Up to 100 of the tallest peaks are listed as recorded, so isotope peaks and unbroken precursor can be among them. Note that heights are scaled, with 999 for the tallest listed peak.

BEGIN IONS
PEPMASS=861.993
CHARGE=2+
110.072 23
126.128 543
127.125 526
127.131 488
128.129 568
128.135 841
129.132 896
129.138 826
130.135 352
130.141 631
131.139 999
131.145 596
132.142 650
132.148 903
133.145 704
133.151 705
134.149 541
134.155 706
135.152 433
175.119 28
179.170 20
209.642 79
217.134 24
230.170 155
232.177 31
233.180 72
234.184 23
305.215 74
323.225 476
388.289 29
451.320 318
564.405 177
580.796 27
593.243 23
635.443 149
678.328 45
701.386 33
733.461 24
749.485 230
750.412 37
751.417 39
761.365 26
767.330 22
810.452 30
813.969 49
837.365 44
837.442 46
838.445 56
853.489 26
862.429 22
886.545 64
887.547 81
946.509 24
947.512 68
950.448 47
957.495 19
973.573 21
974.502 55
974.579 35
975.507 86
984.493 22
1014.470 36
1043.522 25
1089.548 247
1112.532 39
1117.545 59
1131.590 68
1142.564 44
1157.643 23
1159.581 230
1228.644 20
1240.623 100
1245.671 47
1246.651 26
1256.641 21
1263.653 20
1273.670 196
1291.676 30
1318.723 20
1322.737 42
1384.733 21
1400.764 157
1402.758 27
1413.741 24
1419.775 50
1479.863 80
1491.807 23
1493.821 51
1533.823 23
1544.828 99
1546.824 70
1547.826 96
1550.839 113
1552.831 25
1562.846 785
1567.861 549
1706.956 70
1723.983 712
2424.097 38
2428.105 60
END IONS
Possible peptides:
  [TMTpro]-PFSNSHNALK[TMTpro] [99%]
Modified residues: a TMTpro tag on the N-terminus and a TMTpro tag on K10; Formula: C65[13C]14H125N17[15N]4O21; Theoretical neutral mass: 1721.9710 Da; Share of listed intensity explained: 70%; Bond coverage: 6 of 9; From protein: Creatine kinase B-type (CKB, P12277); Location: 2-11; Protein's organism: Homo sapiens; Stretches of unproven order: P1-N4
Explained peaks:
* 451.320 = y_1+
* 564.405 = y_2+
* 635.443 = y_3+
* 749.485 = y_4+
* 886.545 = y_5+
* 973.573 = y_6+
* 750.412 = b_4+
* 837.442 = b_5+
* 974.502 = b_6+
* 1159.581 = b_8+
* 1142.564 = b_8-NH3+
* 946.509 = a_6+
* 1131.590 = a_8+
* 110.072 = imm H
* 305.215 = cleaved tag
* 126.128 = reporter
* 127.125 = reporter
* 127.131 = reporter
* 128.129 = reporter
* 128.135 = reporter
* 129.132 = reporter
* 129.138 = reporter
* 130.135 = reporter
* 130.141 = reporter
* 131.139 = reporter
* 131.145 = reporter
* 132.142 = reporter
* 132.148 = reporter
* 133.145 = reporter
* 133.151 = reporter
* 134.149 = reporter
* 134.155 = reporter
* 135.152 = reporter

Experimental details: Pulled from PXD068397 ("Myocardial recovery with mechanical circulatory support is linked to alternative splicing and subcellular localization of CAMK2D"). Species of origin: Homo sapiens. Proteins were cut into peptides with trypsin. The data come from Q Exactive HF-X. These are deconvoluted peaks, so an ion of higher charge, the precursor included, can appear at its 1+ m/z.